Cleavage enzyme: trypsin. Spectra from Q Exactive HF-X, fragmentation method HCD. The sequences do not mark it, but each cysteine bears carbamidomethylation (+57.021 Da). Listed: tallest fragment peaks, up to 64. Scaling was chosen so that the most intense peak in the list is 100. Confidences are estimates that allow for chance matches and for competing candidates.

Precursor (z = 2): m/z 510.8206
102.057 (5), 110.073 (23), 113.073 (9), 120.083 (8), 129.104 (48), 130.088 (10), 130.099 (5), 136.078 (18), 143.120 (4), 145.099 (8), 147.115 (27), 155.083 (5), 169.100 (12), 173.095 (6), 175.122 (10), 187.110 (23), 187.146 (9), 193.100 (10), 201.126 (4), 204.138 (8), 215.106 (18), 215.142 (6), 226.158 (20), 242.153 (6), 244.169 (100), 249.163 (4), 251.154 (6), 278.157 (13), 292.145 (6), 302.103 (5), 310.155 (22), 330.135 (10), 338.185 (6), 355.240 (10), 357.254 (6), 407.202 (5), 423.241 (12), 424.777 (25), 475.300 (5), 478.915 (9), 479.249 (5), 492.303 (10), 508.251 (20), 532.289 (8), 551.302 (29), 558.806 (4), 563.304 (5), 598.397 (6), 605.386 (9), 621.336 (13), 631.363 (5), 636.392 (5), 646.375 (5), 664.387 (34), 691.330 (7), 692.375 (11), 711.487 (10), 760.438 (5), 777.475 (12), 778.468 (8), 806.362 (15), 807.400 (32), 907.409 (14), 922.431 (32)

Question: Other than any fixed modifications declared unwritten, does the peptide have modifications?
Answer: No.

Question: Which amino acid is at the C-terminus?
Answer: The residue is lysine (K).

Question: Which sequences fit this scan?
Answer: ATHIQIIPK (prob. 99%)

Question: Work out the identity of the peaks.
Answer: {"immonium H": 110.073, "y1-H2O": 129.104, "y1-NH3": 130.088, "a2": 145.099, "y1": 147.115, "b2-H2O": 155.083, "b2": 173.095, "y2-H2O": 226.158, "int IQ": 242.153, "y2": 244.169, "int HI": 251.154, "b3-H2O": 292.145, "b3": 310.155, "int IQI": 355.240, "y3": 357.254, "b4": 423.241, "y7^2": 424.777, "y8^2": 475.300, "int HIQI": 492.303, "b5": 551.302, "y5": 598.397, "a6": 636.392, "b6-H2O": 646.375, "b6": 664.387, "y6": 711.487, "b7": 777.475}

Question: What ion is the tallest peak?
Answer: Ion y2 is the peak at m/z 244.169: the last 2 residues (PK), charge 1+.

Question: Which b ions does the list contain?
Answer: b2, b3, b4, b5, b6 and b7.

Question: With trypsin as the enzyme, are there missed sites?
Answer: The peptide contains none.